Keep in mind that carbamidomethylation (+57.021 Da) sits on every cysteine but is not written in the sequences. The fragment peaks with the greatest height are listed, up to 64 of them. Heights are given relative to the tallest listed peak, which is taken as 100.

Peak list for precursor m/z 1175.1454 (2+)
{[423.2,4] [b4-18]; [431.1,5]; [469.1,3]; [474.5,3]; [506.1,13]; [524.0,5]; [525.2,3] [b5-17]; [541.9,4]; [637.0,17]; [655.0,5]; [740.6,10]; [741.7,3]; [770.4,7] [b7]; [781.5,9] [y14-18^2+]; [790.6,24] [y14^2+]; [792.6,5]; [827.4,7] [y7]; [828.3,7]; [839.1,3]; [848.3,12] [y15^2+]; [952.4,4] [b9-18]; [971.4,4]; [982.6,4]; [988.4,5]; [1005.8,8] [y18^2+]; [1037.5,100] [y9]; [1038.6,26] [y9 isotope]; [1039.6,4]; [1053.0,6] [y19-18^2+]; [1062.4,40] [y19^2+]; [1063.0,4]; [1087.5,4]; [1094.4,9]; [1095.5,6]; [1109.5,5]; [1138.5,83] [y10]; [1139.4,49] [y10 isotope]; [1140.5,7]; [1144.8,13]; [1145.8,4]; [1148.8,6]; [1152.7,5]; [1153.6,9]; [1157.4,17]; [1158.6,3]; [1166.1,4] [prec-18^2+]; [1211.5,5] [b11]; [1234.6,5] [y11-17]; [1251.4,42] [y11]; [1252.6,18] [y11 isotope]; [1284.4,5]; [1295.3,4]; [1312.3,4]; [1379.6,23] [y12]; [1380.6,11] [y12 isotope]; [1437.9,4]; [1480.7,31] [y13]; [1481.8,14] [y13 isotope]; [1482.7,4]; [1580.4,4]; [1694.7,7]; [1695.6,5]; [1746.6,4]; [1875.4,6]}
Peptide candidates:
1) [-17.0265]-QDLTTLDVTKLTPLSHEVISR	confident
Chemical formula: C103H173N27O35
Precursor error: +7.4 ppm
Intensity explained: 69%
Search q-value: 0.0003
Order not fixed by the main ion series: Q1-D2, T4-L6, P13-L14, S15-R21

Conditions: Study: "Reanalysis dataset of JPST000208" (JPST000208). The sample was sourced from Homo sapiens. Experimental condition: material: cultured cells; health: colorectal cancer; mixed cell lines: SW480 (non-metastatic) and SW620 (metastatic). Proteins were subjected to digestion with trypsin. Instrument used: LTQ Orbitrap Velos. MS2 resolution: low (0.5 m/z tolerance).